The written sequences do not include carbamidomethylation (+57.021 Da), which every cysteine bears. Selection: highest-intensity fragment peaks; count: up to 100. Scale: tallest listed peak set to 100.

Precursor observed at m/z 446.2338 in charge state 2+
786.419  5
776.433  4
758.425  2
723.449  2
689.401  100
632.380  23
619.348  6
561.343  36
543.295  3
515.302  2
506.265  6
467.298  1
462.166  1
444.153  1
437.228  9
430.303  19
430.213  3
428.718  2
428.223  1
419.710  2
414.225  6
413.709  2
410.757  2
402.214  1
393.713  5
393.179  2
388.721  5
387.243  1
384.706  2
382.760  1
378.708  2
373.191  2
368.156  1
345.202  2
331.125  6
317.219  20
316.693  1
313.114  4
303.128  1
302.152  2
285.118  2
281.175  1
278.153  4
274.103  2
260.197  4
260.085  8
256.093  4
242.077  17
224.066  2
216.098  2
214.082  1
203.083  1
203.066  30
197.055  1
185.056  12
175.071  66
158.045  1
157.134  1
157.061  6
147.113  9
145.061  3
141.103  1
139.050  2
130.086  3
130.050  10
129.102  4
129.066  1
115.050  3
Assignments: 147.113 [y1]; 260.197 [y2]; 317.219 [y3]; 430.303 [y4]; 561.343 [y5]; 281.175 [y5^2+]; 632.380 [y6]; 316.693 [y6^2+]; 689.401 [y7]; 345.202 [y7^2+]; 776.433 [y8]; 388.721 [y8^2+]; 203.066 [b2]; 260.085 [b3]; 331.125 [b4]; 462.166 [b5]; 129.102 [y1-H2O]; 130.086 [y1-NH3]; 758.425 [y8-H2O]; 185.056 [b2-H2O]; 242.077 [b3-H2O]; 313.114 [b4-H2O]; 444.153 [b5-H2O]; 175.071 [a2]; 303.128 [a4]; 437.228 [precursor-H2O^2+]; 129.066 [int(GA)]; 145.061 [int(SG)]; 203.083 [int(AM)]; 216.098 [int(SGA)]; 302.152 [int(MLG)]; 373.191 [int(GAML)]
Best candidate: DSGAMLGLK
Probability correct: 0.99
PTMs: none; Elemental formula: C37H66N10O13S; Calculated mass: 890.4532 Da; Explained intensity: 80%; Measured neutral mass: 890.453 Da

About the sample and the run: Recorded for this sample: run type: standard. Fragmented by HCD. Material: synthetic peptides.